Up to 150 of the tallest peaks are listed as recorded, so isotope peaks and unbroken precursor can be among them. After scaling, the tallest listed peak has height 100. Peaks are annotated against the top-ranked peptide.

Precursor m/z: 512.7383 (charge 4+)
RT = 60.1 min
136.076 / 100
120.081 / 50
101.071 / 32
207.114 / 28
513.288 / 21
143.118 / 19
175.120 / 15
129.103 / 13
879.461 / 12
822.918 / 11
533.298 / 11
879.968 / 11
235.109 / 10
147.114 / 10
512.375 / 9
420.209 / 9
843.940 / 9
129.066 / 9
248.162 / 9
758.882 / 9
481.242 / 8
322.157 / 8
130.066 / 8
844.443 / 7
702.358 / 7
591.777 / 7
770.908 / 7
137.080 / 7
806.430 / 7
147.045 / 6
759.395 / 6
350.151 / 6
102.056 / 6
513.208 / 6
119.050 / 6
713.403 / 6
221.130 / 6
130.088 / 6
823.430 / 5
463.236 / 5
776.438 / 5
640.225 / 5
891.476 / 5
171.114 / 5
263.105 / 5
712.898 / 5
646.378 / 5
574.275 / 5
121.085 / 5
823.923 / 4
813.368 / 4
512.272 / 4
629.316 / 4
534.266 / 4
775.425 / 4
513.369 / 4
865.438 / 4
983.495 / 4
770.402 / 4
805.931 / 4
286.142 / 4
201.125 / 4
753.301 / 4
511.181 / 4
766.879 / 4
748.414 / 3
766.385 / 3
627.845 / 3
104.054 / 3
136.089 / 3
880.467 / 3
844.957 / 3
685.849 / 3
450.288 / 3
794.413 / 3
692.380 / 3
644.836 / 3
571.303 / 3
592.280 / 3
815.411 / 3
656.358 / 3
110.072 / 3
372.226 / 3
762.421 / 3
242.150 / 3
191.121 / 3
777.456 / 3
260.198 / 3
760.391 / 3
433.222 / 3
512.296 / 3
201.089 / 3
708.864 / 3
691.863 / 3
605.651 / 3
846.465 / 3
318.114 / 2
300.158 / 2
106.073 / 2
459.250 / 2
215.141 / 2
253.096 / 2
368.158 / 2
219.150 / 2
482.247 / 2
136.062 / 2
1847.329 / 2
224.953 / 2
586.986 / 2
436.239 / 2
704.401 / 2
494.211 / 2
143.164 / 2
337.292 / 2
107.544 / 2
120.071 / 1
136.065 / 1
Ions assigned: [(175.120, "y1 +R"), (459.250, "y3 +FH"), (574.275, "y4 +D"), (865.438, "y6 +YK"), (433.222, "y6++"), (534.266, "y8++ +AM"), (591.777, "y9++ +D"), (253.096, "b2 +DH"), (640.225, "b5 +EEE"), (753.301, "b6 +L"), (368.158, "b6-H2O++"), (300.158, "int. IDA"), (318.114, "int. DAM"), (102.056, "imm E"), (104.054, "imm M"), (110.072, "imm H"), (120.081, "imm F"), (136.076, "imm Y"), (121.085, "imm F iso1"), (137.080, "imm Y iso1"), (592.280, "y9++ iso1")]
Best candidate: DHEEELIDAMYKDFHR
Conf.: secure, 99%
Other possibilities: none in contention
Formula: C89H130N24O30S
Cleavages seen: 9 of 15
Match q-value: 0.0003
Species: Saccharomyces cerevisiae
Apparently also in the isolation window: ETHIPLAEILGDTK (3+, m/z 512.95): y1 147.114, y2 248.162, y4 420.209, b4 481.242, y5 533.298, y6 646.378, b7 762.421, y7 775.425, y8 846.465

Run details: The sample was obtained from Saccharomyces cerevisiae. Experimental condition: material: mitochondria; genotype: fmp40 deletion; method: Orbitrap Exploris 480, DDA positive mode. Enzyme: trypsin. Method used for fragmentation: HCD.